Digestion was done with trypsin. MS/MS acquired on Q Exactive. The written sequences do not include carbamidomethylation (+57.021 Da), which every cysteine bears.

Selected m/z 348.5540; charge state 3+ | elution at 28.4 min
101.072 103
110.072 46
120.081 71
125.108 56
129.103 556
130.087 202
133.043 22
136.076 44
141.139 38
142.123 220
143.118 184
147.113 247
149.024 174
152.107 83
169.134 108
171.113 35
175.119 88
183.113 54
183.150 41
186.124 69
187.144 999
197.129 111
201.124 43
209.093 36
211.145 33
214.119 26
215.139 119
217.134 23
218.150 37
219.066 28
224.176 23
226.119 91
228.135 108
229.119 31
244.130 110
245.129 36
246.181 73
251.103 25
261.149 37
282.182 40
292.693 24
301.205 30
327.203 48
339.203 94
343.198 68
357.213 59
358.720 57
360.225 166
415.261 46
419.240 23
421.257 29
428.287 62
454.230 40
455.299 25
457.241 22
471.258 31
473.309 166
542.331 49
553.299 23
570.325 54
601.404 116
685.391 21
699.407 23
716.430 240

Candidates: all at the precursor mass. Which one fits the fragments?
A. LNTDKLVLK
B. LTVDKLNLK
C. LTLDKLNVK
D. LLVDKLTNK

Candidate C. Match counts for b and y ions: 4 for A, 3 for B, 10 for C and 1 for D.

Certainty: very strong
Fragment annotation: y(1)-H2O (129.103), y(1)-NH3 (130.087), y(1) (147.113), int. NV-CO (186.124), a(2) (187.144), b(2)-H2O (197.129), int. LD-CO (201.124), int. NV (214.119), b(2) (215.139), int. LN (228.135), int. LD (229.119), int. DK (244.130), y(2) (246.181), y(5)-NH3^2 (292.693), y(5)^2 (301.205), int. LNV (327.203), y(3)-NH3 (343.198), int. LDK (357.213), y(6)^2 (358.720), y(3) (360.225), y(7)^2 (415.261), y(4)-H2O (455.299), int. DKLN (471.258), y(4) (473.309), y(5) (601.404), y(6)-NH3 (699.407), y(6) (716.430)